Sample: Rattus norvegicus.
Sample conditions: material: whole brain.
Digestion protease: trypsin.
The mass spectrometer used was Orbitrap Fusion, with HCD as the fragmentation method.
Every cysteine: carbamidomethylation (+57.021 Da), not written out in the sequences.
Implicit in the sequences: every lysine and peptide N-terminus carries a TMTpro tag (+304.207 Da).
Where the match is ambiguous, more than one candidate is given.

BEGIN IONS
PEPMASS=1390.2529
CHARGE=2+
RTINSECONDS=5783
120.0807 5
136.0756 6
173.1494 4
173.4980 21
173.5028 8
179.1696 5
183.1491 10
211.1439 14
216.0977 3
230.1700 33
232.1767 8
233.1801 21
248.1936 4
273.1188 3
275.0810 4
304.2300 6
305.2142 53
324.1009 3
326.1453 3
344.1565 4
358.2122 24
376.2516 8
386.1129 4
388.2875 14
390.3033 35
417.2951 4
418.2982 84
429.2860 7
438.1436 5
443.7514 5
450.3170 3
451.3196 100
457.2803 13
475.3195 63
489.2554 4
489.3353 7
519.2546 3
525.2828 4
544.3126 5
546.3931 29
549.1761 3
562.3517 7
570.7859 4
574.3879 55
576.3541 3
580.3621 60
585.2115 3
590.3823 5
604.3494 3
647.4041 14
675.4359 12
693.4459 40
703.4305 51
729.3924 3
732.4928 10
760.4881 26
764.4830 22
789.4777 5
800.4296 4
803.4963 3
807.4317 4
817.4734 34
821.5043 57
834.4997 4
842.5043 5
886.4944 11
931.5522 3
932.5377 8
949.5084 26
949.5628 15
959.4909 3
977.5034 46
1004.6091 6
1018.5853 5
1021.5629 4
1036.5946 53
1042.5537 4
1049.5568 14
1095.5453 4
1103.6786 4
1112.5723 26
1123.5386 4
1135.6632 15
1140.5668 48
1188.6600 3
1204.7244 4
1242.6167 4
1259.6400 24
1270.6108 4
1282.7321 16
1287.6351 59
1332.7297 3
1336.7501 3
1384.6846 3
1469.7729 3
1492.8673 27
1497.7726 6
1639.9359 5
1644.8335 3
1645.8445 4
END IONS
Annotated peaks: 451.32 y1; 418.30 b1; 475.32 b2; 580.36 y2; 1287.64 b8; 821.50 y5; 574.39 b3; 305.21 intact tag; 1036.59 y7; 703.43 b4; 1140.57 b7; 977.50 b6; 693.45 y3; 390.30 a1; 817.47 b5; 546.39 a3; 1492.87 y11; 1112.57 a7; 949.51 a6; 358.21 int. FPI; 1259.64 a8; 764.48 y4; 1282.73 y9; 949.56 y6; 1135.66 y8; 211.14 int. PI; 457.28 int. PIFV; 675.44 y3-H2O; 183.15 int. PI-CO; 932.54 y6-NH3; 562.35 y2-H2O; 1497.77 b10; 136.08 immonium Y; 1639.94 y12; 1018.59 y7-H2O; 544.31 int. PIFVS; 789.48 a5; 438.14 int. NCY; 120.08 immonium F; 1123.54 b7-NH3; 275.08 int. NC; 1270.61 b8-NH3; 344.16 int. SQGA; 1645.84 b11 iso1; 273.12 int. SQG; 216.10 int. SQ; 585.21 int. NCYF; 959.49 b6-H2O; 324.10 int. CY; 1384.68 b9; 931.55 y6-H2O; 803.50 y5-H2O; 1644.83 b11; 1469.77 a10
Proposed peptide: LGVENCYFPIFVSQGALEK [0.99]
Elemental formula: C116[13C]14H201N25[15N]4O35S
Theoretical neutral mass: 2778.4912 Da
Error: +0.0 ppm
Share of listed intensity explained: 79%
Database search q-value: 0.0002
Observed mass: 2778.491 Da
Residues whose order the peaks leave open: none